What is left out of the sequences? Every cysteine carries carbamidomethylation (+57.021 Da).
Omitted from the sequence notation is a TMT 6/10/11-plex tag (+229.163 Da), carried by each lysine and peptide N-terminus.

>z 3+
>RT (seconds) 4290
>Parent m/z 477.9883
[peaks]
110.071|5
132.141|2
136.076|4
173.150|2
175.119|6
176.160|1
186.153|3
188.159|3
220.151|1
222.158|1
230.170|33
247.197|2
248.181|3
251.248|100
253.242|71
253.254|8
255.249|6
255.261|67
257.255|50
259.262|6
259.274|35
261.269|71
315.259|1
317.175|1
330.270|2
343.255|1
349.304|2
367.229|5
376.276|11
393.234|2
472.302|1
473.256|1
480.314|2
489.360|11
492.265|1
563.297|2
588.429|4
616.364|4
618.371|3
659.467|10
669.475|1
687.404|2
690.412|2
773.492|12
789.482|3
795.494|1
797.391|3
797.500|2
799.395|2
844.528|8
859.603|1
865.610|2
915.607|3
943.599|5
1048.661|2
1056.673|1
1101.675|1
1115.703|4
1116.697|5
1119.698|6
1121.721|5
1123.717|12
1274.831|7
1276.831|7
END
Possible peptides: {"KADAVLK": 0.90}
Modifications: only the fixed ones
Molecular formula: C57[13C]12H121N12[15N]3O16
Theoretical neutral mass: 1430.9429 Da
Matched intensity: 15%
Cleavages seen: 4 of 6
Order not fixed by the main ion series: K1-D3
Ions assigned:
  230.170 intact tag
  376.276 y(1)
  472.302 b(5)++
  489.360 y(2)
  588.429 y(3)
  659.467 y(4)
  773.492 b(3)
  844.528 b(4)
  915.607 a(5)
  943.599 b(5)
  1056.673 b(6)

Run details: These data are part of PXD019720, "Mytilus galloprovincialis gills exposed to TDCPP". Sample: Mytilus galloprovincialis. Conditions of this sample: run type: fraction series; material: gills; mixed conditions: control, solvent control (acetone) and TDCPP 10 µg/L at 7 and 28 days; extract: high pH reversed-phase peptide fraction; fraction: fraction 6. Proteins were digested with trypsin. Measured on LTQ Orbitrap Elite.